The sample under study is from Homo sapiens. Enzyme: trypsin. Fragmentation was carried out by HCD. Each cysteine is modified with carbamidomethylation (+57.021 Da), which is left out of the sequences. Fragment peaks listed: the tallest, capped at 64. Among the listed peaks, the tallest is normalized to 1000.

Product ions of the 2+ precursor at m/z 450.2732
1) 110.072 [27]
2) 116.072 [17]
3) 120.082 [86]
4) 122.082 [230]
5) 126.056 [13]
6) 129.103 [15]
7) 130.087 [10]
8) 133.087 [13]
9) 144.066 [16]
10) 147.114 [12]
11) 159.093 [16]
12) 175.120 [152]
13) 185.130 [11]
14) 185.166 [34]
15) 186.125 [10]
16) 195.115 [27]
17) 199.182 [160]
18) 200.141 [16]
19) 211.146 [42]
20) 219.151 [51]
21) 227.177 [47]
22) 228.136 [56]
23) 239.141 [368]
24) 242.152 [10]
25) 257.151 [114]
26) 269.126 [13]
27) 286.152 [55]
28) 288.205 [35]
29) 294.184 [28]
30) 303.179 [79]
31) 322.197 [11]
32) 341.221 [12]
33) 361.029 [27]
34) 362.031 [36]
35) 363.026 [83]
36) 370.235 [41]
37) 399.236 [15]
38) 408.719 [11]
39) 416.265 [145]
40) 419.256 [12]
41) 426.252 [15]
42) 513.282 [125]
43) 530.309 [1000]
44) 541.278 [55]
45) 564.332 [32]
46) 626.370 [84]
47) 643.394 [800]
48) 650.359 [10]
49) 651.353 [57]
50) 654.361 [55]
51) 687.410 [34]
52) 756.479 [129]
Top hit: (ac)-TIINLQR
Chance of being right: 99%
Mods: acetylation on the N-terminus; Precursor error: +9.1 ppm; Matched intensity: 76%; From protein: Protein tyrosine phosphatase domain-containing protein 1 (PTPDC1, A2A3K4); Order not fixed by the main ion series: none
Peak annotations: y4 at 530.309; y5 at 643.394; b2-18 at 239.141; II-28 internal at 199.182; y1 at 175.120; y3 at 416.265; y6 at 756.479; y4-17 at 513.282; b2 at 257.151; y5-17 at 626.370; y2 at 303.179; IN internal at 228.136; y2-17 at 286.152; II internal at 227.177; b3 at 370.235; a1 at 116.072; IN-28 internal at 200.141; b1 at 144.066; y3-17 at 399.236; IIN internal at 341.221; y5^2+ at 322.197; LQ internal at 242.152